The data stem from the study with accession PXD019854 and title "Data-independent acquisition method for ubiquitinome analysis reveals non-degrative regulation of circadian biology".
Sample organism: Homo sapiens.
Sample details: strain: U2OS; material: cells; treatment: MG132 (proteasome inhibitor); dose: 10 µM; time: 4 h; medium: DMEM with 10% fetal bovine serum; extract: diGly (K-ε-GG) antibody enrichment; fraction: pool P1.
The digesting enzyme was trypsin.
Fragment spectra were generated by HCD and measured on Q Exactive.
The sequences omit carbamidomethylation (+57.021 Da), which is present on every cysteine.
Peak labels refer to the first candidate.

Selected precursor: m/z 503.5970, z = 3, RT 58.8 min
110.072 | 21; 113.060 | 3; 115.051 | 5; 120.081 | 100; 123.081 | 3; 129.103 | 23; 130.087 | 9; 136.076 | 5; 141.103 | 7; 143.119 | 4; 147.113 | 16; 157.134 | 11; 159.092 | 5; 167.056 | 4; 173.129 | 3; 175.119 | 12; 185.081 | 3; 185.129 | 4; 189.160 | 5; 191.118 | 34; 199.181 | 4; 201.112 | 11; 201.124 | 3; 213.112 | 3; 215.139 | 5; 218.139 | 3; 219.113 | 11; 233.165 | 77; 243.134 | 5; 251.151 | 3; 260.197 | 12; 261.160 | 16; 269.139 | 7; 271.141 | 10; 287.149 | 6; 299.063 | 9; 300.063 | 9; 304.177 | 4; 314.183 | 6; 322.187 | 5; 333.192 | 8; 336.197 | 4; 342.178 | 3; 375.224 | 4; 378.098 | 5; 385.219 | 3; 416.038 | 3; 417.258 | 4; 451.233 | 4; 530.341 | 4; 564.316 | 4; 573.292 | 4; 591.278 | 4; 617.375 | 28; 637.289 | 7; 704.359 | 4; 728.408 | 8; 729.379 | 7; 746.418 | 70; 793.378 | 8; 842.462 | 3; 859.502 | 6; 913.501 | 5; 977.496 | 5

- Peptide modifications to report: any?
  Yes - a diglycine remnant of ubiquitin on K4 and oxidation on M9.

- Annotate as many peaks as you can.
  y1 +K 147.113
y2 +L 260.197
y3 +D 375.224
y5 +M[+15.9949]D 637.289
y7 +GV 793.378
y9 +AL 977.496
b2 +AF 219.113
y1-H2O 129.103
y1-NH3 130.087
y5-CH4SO 573.292
y7-CH4SO 729.379
y8-CH4SO 842.462
y9-CH4SO 913.501
a2 191.118
internal-M[+15.9949]DD 378.098
internal-AK[+114.0429]A 385.219
F immonium 120.081

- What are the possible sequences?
  AFAK[+114.0429]ALGVM[+15.9949]DDLK
Chance of being right: 99%

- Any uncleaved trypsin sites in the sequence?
  Missed sites: 0.

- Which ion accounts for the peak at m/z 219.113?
  The annotation at m/z 219.113 is b2, which stands for the first 2 residues (AF), charge 1+.